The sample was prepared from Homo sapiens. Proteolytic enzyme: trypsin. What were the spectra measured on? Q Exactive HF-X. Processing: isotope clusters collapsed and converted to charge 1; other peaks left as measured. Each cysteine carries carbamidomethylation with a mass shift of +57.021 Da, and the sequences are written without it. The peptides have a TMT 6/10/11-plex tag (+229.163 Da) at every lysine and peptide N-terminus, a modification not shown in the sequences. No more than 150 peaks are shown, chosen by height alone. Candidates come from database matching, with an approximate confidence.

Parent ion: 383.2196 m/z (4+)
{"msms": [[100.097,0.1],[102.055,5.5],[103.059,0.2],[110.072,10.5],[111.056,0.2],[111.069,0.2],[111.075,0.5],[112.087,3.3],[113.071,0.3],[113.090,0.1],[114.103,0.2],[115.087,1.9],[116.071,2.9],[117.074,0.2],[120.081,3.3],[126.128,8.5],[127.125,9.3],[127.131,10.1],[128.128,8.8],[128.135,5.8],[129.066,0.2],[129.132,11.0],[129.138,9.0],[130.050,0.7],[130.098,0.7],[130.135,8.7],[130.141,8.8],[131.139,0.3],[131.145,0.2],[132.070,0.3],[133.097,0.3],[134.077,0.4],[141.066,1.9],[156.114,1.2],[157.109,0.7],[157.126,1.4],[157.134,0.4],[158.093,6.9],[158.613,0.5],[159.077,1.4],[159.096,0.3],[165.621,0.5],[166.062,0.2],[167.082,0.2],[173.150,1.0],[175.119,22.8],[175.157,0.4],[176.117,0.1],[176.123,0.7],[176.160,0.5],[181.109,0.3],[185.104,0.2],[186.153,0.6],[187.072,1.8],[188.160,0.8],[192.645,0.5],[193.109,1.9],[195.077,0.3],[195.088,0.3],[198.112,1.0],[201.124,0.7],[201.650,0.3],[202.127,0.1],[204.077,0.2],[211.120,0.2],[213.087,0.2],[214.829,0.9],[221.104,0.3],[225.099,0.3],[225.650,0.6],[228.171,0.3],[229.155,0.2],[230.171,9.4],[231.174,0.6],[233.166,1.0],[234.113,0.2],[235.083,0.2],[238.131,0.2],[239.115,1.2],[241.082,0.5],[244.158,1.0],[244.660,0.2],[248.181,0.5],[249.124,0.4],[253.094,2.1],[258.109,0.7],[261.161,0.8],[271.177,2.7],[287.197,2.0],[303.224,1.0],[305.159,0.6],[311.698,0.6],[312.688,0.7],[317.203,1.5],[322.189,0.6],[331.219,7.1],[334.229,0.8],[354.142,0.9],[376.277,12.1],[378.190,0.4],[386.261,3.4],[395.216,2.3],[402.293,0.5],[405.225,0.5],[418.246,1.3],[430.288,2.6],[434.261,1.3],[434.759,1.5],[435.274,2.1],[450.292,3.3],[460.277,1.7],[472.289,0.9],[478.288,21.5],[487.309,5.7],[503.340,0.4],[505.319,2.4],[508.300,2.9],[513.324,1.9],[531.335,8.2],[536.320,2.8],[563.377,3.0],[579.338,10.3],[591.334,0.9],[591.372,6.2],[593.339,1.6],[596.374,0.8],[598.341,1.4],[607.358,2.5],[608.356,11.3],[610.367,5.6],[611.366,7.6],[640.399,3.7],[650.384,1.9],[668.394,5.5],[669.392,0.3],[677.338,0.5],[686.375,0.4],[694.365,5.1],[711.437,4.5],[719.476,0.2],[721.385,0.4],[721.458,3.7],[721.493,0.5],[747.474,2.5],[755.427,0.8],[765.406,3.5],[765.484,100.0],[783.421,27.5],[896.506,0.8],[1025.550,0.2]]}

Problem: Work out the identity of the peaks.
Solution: y1+ +K at 376.28, y2+ +E at 505.32, y8+++ at 405.23, b1+ +S at 317.20, b2+ +I at 430.29, b3+ +T at 531.34, b4+ +H at 668.39, b5+ +D at 783.42, b6+ +I at 896.51, b7+ +E at 1025.55, y2-H2O+ at 487.31, y2-H2O++ at 244.16, b3-H2O+ at 513.32, b4-H2O+ at 650.38, b5-H2O+ at 765.41, a2+ at 402.29, a3+ at 503.34, a4+ at 640.40, a5+ at 755.43, int THD at 354.14, E immonium at 102.06, H immonium at 110.07, cleaved tag at 230.17, reporter at 126.13, reporter at 127.13, reporter at 127.13, reporter at 128.13, reporter at 128.14, reporter at 129.13, reporter at 129.14, reporter at 130.14, reporter at 130.14, reporter at 131.14, reporter at 131.15, E immonium M+1 at 103.06, H immonium M+1 at 111.08, cleaved tag M+1 at 231.17, y2-H2O++ M+1 at 244.66, b4+ M+1 at 669.39

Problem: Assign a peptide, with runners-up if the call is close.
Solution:
1. SITHDIEEK: confident